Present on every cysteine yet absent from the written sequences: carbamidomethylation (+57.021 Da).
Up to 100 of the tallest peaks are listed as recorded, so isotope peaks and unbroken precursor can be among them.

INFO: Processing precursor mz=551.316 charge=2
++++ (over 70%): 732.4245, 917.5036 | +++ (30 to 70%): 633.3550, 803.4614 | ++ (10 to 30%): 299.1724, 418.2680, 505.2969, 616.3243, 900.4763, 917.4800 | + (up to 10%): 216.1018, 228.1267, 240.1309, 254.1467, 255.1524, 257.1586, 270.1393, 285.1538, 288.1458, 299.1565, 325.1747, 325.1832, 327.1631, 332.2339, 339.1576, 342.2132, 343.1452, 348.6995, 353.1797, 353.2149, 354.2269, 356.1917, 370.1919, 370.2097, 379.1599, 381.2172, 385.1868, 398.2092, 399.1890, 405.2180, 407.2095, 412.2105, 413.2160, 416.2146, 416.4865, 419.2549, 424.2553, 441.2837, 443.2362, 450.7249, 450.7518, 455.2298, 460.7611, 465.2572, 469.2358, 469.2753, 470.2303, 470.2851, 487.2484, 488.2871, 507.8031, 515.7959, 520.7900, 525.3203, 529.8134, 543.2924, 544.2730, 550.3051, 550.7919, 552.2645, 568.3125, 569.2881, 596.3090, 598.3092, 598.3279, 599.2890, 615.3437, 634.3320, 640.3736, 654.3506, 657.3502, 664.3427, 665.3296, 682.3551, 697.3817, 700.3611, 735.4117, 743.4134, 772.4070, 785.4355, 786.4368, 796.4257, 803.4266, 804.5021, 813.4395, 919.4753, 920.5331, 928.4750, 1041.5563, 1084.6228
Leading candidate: AINAVQSSLAK [almost certain, 99%]
Mods: none
Calculated monoisotopic mass: 1100.6190 Da
Bond coverage: 7 of 10
Taxon: Caulobacter vibrioides
Termini: one end was not made by the enzyme
Identified fragments:
418.2680  y_4
505.2969  y_5
633.3550  y_6
732.4245  y_7
803.4614  y_8
917.5036  y_9
515.7959  y_10 2+
299.1724  b_3
370.2097  b_4
469.2753  b_5
615.3437  y_6-H2O
616.3243  y_6-NH3
900.4763  y_9-NH3
353.1797  b_4-NH3
342.2132  a_4
441.2837  a_5
285.1538  int. NAV
413.2160  int. NAVQ
416.2146  int. QSSL

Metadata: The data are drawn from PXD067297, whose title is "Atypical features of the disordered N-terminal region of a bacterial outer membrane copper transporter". This one is from Caulobacter vibrioides NA1000. Conditions of this sample: strain: NA1000; medium: PYE. Proteins were subjected to digestion with trypsin. Instrument = timsTOF Pro.